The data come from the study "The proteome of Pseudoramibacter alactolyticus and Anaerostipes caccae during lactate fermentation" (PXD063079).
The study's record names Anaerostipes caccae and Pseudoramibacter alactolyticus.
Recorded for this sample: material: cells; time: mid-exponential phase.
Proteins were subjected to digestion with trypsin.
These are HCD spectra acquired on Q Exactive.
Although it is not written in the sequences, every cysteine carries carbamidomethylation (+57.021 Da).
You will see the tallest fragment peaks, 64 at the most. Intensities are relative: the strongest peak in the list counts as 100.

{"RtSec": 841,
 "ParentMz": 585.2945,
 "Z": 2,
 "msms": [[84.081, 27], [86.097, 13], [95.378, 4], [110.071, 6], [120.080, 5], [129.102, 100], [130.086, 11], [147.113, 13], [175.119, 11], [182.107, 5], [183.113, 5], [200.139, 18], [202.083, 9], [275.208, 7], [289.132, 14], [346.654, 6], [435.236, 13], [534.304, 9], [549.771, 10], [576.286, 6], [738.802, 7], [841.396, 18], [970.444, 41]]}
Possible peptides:
#1 AKECFVCKK, 0.99
Modified residues: only the fixed ones; Molecular formula: C50H84N14O14S2; Calculated monoisotopic mass: 1168.5733 Da; Cleavages seen: 7 of 8; Taxon: Pseudoramibacter alactolyticus; Precursor neutral mass: 1168.574 Da
Annotated peaks: y1-H2O 129.102 | y7 970.444 | K-NH3 immonium 84.081 | y6 841.396 | b2 200.139 | int. CK 289.132 | y1 147.113 | y3 435.236 | y1-NH3 130.086 | y8^2 549.771 | y4 534.304 | y2 275.208 | precursor-H2O^2 576.286 | F immonium 120.080 | b2-NH3 183.113